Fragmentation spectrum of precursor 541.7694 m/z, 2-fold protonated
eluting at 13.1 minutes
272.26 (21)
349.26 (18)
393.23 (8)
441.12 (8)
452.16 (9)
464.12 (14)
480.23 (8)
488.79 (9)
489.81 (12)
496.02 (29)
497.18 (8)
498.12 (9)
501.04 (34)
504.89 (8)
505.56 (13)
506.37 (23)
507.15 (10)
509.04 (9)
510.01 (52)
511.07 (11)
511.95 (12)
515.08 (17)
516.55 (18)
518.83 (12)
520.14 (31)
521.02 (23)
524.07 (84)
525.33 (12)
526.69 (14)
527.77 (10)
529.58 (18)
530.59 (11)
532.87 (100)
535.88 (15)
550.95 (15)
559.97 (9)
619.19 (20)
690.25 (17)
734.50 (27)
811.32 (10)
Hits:
1) [TMT6plex]-YPEDSSR [95%]
Modifications: a TMT 6/10/11-plex tag on the N-terminus; Precursor mass error: -0.0 ppm; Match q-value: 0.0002; Neutral mass: 1081.524 Da; Residues the ladder does not order: P2-E3, S5-R7
Identified fragments: {"y3": 349.26, "b1": 393.23, "y4": 464.12, "prec-H2O²⁺": 532.87, "b3": 619.19, "y6": 690.25}

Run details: The biological material was derived from Homo sapiens. Conditions of this sample: run type: fraction series; material: hiPSC-derived pancreatic endocrine cells and adult pancreatic islets (mixed in TMT pool); extract: basic pH reversed-phase peptide fraction. For digestion, trypsin was used. Recorded with CID fragmentation (instrument: Orbitrap Fusion). Fragment m/z values are accurate only to about 0.5.